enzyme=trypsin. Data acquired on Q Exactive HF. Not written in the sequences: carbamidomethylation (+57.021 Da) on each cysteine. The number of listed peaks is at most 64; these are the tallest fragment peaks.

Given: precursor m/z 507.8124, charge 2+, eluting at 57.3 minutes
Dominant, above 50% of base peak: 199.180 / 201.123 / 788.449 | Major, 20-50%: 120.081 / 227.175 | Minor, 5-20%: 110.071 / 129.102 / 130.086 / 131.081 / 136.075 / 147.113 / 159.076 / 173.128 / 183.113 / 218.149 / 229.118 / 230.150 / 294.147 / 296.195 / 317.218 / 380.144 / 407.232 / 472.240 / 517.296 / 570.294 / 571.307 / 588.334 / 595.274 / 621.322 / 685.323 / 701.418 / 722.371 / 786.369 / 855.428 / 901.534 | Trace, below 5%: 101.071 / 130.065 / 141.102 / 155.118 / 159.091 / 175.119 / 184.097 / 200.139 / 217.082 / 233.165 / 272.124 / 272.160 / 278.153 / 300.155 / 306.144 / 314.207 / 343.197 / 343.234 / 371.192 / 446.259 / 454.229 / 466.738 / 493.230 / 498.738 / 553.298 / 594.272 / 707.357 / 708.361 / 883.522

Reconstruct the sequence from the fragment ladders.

At charge 2+, a precursor m/z of 507.8124 gives a neutral mass of 1013.610 Da.

y series from the C-terminal end, starting value H2O + H+ (19.018):
y1 147.113: +128.095 = K
y2 218.149: +71.036 = A
y3 317.218: +99.069 = V
y4 446.259: +129.041 = E
y5 517.296: +71.037 = A
y6 588.334: +71.038 = A
y7 701.418: +113.084 = L/I
y8 788.449: +87.031 = S
y9 901.534: +113.085 = L/I
Remaining mass between the last y ion and MH+: 113.08 = L/I

b series | from N-terminus | start H+ (1.007):
b2 227.175: +226.168 = possibly L/I + L/I
b3 314.207: +87.032 = S

The assignment is ILSLAAEVAK, and calculation gives its mass as 1013.612 Da. Telling L from I takes more than these masses.

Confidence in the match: 99%
Fragment matches:
201.12 → y(2)-NH3
788.45 → y(8)
199.18 → a(2)
227.18 → b(2)
229.12 → internal-EV
588.33 → y(6)
147.11 → y(1)
901.53 → y(9)
129.10 → y(1)-H2O
517.30 → y(5)
701.42 → y(7)
218.15 → y(2)
317.22 → y(3)
130.09 → y(1)-NH3
296.20 → b(3)-H2O
571.31 → y(6)-NH3
446.26 → y(4)
343.20 → internal-SLAA
272.16 → internal-SLA
314.21 → b(3)
272.12 → internal-AAE
883.52 → y(9)-H2O
371.19 → internal-AAEV
300.16 → internal-AEV
200.14 → y(2)-H2O